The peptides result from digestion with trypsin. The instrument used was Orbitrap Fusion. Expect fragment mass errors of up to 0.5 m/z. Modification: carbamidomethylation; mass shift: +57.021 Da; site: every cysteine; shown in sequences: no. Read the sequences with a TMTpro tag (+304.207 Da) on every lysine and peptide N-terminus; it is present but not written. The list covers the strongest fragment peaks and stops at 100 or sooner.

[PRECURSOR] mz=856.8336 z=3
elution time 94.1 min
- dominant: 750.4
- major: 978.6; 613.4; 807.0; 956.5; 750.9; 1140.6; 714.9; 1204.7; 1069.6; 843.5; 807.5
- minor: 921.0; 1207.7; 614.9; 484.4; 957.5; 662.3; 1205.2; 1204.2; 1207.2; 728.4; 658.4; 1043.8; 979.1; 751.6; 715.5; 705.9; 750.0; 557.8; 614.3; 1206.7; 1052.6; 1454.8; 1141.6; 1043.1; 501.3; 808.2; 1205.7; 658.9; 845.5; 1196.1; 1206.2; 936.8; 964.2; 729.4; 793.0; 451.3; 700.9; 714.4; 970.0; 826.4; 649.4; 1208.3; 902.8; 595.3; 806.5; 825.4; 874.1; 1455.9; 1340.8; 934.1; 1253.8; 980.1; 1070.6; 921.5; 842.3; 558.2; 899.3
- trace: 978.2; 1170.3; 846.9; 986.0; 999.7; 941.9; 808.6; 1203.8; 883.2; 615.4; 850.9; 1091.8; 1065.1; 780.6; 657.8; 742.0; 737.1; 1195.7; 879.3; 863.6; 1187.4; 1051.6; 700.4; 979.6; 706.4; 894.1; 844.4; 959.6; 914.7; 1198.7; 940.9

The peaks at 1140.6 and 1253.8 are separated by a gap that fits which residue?
The separation is 113.2, consistent with leucine or isoleucine (L/I) at residue mass 113.1.

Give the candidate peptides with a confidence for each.
KTYINSLAILDDEPVIR
Confidence: very strong

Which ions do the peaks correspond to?
484.4 [y4], 613.4 [y5], 728.4 [y6], 843.5 [y7], 956.5 [y8], 1069.6 [y9], 1140.6 [y10], 1253.8 [y11], 1340.8 [y12], 1454.8 [y13], 501.3 [b3^2+], 557.8 [b4^2+], 614.9 [b5^2+], 658.4 [b6^2+], 714.9 [b7^2+], 750.4 [b8^2+], 807.0 [b9^2+], 863.6 [b10^2+], 921.0 [b11^2+], 978.6 [b12^2+], 1043.1 [b13^2+], 1091.8 [b14^2+], 595.3 [y5-H2O], 825.4 [y7-H2O], 826.4 [y7-NH3], 1052.6 [y9-NH3], 614.3 [y5 13C], 729.4 [y6 13C], 844.4 [y7 13C], 957.5 [y8 13C], 1070.6 [y9 13C], 1141.6 [y10 13C], 1455.9 [y13 13C]

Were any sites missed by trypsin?
1 missed, following K1.

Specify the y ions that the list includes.
y4, y5, y6, y7, y8, y9, y10, y11, y12 and y13.